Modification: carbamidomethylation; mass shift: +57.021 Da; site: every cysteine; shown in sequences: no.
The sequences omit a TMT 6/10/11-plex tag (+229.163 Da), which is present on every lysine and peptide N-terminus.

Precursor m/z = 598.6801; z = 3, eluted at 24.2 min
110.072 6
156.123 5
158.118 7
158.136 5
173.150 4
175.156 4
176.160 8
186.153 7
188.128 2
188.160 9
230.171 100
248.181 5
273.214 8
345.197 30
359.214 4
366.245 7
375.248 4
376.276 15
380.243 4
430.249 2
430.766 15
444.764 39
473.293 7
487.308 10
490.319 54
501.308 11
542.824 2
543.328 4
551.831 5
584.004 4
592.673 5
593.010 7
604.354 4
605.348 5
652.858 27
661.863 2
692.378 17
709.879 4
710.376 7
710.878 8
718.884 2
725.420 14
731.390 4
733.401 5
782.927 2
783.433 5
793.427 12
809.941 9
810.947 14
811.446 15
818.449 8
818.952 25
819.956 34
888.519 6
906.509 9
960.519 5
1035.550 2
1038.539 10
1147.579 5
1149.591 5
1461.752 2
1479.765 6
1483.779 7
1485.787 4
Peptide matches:
1. DGKELTSDNK (99%)
Modifications: only the fixed ones
Molecular formula: C68[13C]12H135N16[15N]3O26
Precursor error: +2.5 ppm
Intensity explained: 58%
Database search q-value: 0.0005
Protein: Titin (Ttn, A2ASS6)
Protein positions: 8510-8519
Taxon: Mus musculus
Identified fragments: intact tag = 230.17 | b1 = 345.20 | y1 = 376.28 | b3^2 = 380.24 | b4^2 = 444.76 | y2-NH3 = 473.29 | int KE = 487.31 | y2 = 490.32 | b5^2 = 501.31 | b6-H2O^2 = 542.82 | b6^2 = 551.83 | precursor-H2O^3 = 592.67 | precursor-NH3^3 = 593.01 | y3 = 605.35 | b8^2 = 652.86 | y4 = 692.38 | b9^2 = 709.88 | b9^2 M+1 = 710.38 | b9^2 M+2 = 710.88 | y9^2 = 725.42 | y5 = 793.43 | b4 = 888.52 | y6 = 906.51 | y7 = 1035.55

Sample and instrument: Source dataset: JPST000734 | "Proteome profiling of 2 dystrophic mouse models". The sample comes from Mus musculus. Conditions of this sample: strain: C57BL/6 background; material: tibialis anterior muscle; health: mixed: healthy and Duchenne muscular dystrophy models; multiplexed genotypes: wild type, mdx, mdx52 (3 mice each); fraction: IEF fraction 47. The proteins were cleaved with trypsin. Precursors were fragmented using HCD; instrument: Q Exactive.